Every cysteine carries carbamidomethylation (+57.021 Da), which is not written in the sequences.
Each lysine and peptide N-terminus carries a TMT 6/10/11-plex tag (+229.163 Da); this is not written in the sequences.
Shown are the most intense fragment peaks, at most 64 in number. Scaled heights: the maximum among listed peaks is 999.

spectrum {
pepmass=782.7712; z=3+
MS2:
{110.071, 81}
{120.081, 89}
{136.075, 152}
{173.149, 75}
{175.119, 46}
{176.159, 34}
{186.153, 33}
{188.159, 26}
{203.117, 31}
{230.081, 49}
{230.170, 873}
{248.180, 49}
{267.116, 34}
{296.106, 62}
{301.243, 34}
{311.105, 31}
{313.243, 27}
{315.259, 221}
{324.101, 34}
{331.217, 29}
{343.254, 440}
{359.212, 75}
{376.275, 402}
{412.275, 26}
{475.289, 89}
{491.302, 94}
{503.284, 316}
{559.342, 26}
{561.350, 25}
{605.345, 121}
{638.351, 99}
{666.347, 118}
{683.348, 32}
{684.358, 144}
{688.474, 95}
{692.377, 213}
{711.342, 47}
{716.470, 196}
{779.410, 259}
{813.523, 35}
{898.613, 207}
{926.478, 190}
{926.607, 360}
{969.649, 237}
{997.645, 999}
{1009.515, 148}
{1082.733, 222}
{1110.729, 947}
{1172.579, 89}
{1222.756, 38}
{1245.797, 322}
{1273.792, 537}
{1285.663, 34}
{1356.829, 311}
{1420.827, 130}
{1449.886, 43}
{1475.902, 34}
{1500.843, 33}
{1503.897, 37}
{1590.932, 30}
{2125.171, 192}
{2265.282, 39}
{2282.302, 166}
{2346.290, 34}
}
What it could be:
1. EKPLALYM[Oxidation]FSSNDK (0.99)
Modifications: oxidation on M8; Molecular formula: C98[13C]12H175N20[15N]3O30S; Precursor error: +0.3 ppm; Explained intensity: 73%; Cleavages seen: 13 of 13; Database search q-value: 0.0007; Taxon: Homo sapiens; Residues the ladder does not order: none
Annotation: imm. F 120.08 | imm. Y 136.08 | tag ion 230.17 | internal YM[Oxidation] 311.11 | a1 331.22 | b1 359.21 | y1 376.28 | y2 491.30 | y3 605.35 | a2 688.47 | y4 692.38 | b2 716.47 | y5 779.41 | b3 813.52 | a4 898.61 | y6 926.48 | b4 926.61 | a5 969.65 | b5 997.65 | y7-CH4SO 1009.52 | a6 1082.73 | b6 1110.73 | y8-CH4SO 1172.58 | a7 1245.80 | b7 1273.79 | y9-CH4SO 1285.66 | b8-CH4SO 1356.83 | b8 1420.83 | b9-CH4SO 1503.90 | b10-CH4SO 1590.93 | precursor 2346.29

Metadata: The sample derives from Homo sapiens. Recorded for this sample: material: esophageal biopsy; multiplexed: Barrett's esophagus, paired adjacent normal and non-Barrett's control biopsies. The proteins were cleaved with trypsin. Mass spectrometer: Q Exactive HF-X. These are deconvoluted peaks, so an ion of higher charge, the precursor included, can appear at its 1+ m/z.